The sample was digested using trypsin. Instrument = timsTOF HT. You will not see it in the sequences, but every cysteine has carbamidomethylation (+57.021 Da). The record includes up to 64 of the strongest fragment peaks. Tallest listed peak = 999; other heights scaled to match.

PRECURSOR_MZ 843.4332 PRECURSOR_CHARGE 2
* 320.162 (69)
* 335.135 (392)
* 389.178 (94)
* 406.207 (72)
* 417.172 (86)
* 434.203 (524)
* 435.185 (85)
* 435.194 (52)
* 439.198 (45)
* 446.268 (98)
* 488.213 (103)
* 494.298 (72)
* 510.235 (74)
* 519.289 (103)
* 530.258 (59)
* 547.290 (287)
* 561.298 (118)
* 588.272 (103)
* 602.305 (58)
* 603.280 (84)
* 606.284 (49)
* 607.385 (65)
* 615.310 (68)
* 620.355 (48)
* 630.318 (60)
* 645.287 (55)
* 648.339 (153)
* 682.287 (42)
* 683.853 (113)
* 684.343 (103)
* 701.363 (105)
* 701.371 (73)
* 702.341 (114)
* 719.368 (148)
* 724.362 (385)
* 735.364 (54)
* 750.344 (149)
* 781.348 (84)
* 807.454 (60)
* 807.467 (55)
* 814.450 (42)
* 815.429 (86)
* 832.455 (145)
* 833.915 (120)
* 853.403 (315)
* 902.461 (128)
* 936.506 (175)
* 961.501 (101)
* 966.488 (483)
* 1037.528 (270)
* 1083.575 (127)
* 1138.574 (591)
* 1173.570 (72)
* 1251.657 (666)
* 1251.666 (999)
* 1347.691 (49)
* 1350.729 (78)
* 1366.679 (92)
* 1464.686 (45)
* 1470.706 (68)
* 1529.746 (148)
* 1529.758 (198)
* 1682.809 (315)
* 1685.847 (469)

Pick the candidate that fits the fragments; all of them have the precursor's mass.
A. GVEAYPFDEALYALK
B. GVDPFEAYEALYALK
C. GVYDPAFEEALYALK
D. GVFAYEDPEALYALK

C, that is, GVYDPAFEEALYALK.

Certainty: high
Peaks accounted for:
494.298	y4
607.385	y5
807.467	y7
936.506	y8
1083.575	y9
1251.666	y11
1366.679	y12
683.853	y12++
1529.758	y13
320.162	b3
435.185	b4
603.280	b6
750.344	b7
417.172	b4-H2O
1685.847	precursor
645.287	PAFEEA internal